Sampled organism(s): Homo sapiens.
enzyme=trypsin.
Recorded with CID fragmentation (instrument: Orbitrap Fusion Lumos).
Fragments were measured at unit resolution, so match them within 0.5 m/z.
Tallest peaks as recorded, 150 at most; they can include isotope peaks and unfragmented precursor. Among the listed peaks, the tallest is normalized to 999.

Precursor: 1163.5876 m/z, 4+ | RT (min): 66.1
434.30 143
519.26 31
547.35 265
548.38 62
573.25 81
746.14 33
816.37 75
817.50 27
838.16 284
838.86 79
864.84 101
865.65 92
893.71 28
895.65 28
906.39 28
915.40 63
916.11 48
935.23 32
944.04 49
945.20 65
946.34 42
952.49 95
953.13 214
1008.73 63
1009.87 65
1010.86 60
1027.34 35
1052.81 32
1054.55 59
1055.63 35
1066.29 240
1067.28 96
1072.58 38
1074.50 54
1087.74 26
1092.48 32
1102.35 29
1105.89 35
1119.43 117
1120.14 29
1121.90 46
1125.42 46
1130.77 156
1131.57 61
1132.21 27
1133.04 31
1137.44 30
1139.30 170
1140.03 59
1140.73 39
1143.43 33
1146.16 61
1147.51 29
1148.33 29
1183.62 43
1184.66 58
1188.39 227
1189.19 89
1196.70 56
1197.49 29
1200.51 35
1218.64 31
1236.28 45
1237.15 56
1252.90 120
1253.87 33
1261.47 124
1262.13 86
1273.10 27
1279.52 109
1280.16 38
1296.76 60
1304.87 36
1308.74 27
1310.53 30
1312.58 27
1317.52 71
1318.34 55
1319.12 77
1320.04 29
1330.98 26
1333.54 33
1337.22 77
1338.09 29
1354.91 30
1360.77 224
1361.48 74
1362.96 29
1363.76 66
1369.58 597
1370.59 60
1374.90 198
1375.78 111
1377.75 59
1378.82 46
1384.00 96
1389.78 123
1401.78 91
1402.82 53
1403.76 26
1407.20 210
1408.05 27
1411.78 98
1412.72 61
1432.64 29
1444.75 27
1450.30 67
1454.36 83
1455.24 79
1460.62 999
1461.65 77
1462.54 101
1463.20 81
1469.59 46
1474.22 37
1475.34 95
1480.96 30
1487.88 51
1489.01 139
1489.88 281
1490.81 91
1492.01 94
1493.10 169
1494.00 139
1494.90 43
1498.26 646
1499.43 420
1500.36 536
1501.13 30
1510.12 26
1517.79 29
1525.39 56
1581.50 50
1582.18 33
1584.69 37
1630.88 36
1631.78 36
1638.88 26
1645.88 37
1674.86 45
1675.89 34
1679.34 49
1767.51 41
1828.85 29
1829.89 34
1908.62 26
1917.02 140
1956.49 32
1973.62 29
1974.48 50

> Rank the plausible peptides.
  (tmtpro)-ELPPPSEEIK(tmtpro)TGEDEDEEDNDALLK(tmtpro)ENESPDVR | 99%

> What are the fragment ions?
m/z 573.25: y5
m/z 816.37: y7
m/z 1377.75: y9
m/z 1674.86: y12
m/z 838.16: y12++
m/z 952.49: y14++
m/z 1139.30: y17++
m/z 1196.70: y18++
m/z 1261.47: y19++
m/z 1411.78: y22++
m/z 1462.54: y23++
m/z 1119.43: y24+++
m/z 434.30: b1
m/z 547.35: b2
m/z 1054.55: b7
m/z 1183.62: b8
m/z 1296.76: b9
m/z 1188.39: b16++
m/z 1252.90: b17++
m/z 1374.90: b19++
m/z 1489.01: b21++
m/z 1279.52: b26+++
m/z 1493.10: b32+++
m/z 1130.77: b15++ or y17-NH3++
m/z 1360.77: y9-NH3 or b28+++
m/z 548.38: b2 M+1
m/z 817.50: y7 M+1
m/z 1055.63: b7 M+1
m/z 1378.82: y9 M+1
m/z 1675.89: y12 M+1

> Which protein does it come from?
THO complex subunit 1 (THOC1, Q96FV9), residues 532 to 564.

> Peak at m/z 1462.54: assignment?
The peak at m/z 1462.54 comes from y23++, that is, the last 23 residues (TGEDEDEEDNDALLKENESPDVR), charge 2+.